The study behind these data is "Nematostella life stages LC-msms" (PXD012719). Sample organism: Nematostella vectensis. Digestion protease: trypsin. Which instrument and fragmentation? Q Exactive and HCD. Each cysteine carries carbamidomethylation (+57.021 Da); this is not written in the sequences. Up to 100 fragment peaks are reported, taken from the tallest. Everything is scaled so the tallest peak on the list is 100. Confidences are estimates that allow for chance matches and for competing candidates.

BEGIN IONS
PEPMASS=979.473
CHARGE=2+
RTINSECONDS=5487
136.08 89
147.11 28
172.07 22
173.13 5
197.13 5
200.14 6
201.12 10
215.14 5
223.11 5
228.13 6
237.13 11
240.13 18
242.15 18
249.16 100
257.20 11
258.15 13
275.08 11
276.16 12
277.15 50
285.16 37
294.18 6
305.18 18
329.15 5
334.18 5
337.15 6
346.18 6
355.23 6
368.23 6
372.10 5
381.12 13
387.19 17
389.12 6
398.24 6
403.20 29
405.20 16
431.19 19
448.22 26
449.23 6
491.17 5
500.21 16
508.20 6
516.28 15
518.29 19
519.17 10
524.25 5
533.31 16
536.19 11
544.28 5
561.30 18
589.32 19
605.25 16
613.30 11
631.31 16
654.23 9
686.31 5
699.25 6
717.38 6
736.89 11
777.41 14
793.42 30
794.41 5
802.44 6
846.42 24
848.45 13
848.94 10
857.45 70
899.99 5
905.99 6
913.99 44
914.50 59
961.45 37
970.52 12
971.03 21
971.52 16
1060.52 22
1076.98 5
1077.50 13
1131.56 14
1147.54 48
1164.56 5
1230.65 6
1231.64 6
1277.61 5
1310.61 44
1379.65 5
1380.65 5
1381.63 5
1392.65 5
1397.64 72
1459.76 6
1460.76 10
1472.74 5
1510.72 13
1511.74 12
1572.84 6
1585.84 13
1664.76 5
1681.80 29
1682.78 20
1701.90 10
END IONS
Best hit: YIGNLSYSVDEQALEEK
Estimated probability: 0.99
Close rivals: none
Mods: none | Cleavages seen: 15 of 16 | Precursor neutral mass: 1956.931 Da
Peak assignments: {"imm. Y": 136.08, "y1": 147.11, "internal GN": 172.07, "internal LS-CO": 173.13, "internal NL-CO": 200.14, "internal LS": 201.12, "internal NL": 228.13, "a2": 249.16, "y2-H2O": 258.15, "y2": 276.16, "b2": 277.15, "internal IGN": 285.16, "internal EQA": 329.15, "b3": 334.18, "y3-H2O": 387.19, "internal IGNL": 398.24, "y3": 405.20, "b4-NH3": 431.19, "b4": 448.22, "y4": 518.29, "a5": 533.31, "b5": 561.30, "y5": 589.32, "b6-NH3": 631.31, "y6": 717.38, "y7": 846.42, "y8": 961.45, "y9": 1060.52, "y10": 1147.54, "y11": 1310.61, "y12": 1397.64, "y13": 1510.72, "y15": 1681.80, "b15": 1682.78}